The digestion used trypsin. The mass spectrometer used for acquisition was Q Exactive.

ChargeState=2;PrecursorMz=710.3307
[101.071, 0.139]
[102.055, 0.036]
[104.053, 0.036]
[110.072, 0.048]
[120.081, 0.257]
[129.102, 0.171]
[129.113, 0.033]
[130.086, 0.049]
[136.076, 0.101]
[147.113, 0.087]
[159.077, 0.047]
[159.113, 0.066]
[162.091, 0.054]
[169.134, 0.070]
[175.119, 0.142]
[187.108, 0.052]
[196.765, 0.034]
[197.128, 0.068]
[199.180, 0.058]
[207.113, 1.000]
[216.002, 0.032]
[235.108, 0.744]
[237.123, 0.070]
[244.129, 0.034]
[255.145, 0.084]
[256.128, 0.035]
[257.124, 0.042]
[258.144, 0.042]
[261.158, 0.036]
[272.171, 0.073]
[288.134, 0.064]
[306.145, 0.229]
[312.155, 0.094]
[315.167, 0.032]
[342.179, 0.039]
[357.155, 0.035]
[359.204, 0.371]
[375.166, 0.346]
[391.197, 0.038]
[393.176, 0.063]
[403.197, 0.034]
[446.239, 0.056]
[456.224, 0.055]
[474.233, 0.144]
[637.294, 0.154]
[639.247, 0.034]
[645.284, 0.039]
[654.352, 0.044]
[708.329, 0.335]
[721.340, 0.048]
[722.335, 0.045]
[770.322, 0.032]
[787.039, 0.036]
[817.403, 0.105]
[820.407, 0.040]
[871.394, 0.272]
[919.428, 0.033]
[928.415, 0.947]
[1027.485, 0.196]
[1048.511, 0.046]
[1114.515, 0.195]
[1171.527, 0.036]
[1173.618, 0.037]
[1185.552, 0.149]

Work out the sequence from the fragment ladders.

Precursor (2+) at m/z 710.3307: neutral mass 1418.647 Da.

y-ion ladder, read starting at the C-terminus, from H2O plus a proton (19.018):
y1 175.119: +156.101 = R
y2 272.171: +97.052 = P
y3 359.204: +87.033 = S
y4 474.233: +115.029 = D
y5 637.294: +163.061 = Y
y6 708.329: +71.035 = A
y7 871.394: +163.065 = Y
y8 928.415: +57.021 = G
y9 1027.485: +99.070 = V
y10 1114.515: +87.030 = S
y11 1185.552: +71.037 = A
From the last y ion to the intact peptide (MH+): 234.10 = maybe A + Y, or F + S, or H + P; order not shown

The b ladder begins at 1.007 (a proton) and is read from the N-terminus:
b2 235.108: +234.101 = maybe A + Y, or F + S, or H + P; order not shown
b3 306.145: +71.037 = A
b4 393.176: +87.031 = S

Sequence with mass gaps: [234.101]ASVGYAYDSPR.

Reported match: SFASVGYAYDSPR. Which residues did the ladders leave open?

234.101: SF, 234.100 by calculation
The whole peptide comes to 1418.647 Da, against 1418.647 measured.

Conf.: 0.99
Matched peaks: {"y1": 175.119, "y2": 272.171, "y3": 359.204, "y4": 474.233, "y5": 637.294, "y6": 708.329, "y7": 871.394, "y8": 928.415, "y9": 1027.485, "y10": 1114.515, "y11": 1185.552, "b2": 235.108, "b3": 306.145, "b4": 393.176, "y2-NH3": 255.145, "y3-NH3": 342.179, "y4-H2O": 456.224, "b3-H2O": 288.134, "b4-H2O": 375.166, "a2": 207.113, "int AS": 159.077, "int SV-CO": 159.113, "int SV": 187.108, "int SVG": 244.129, "int ASV": 258.144, "int ASVG": 315.167, "int VGYA": 391.197, "immonium F": 120.081, "immonium R": 129.113, "immonium Y": 136.076}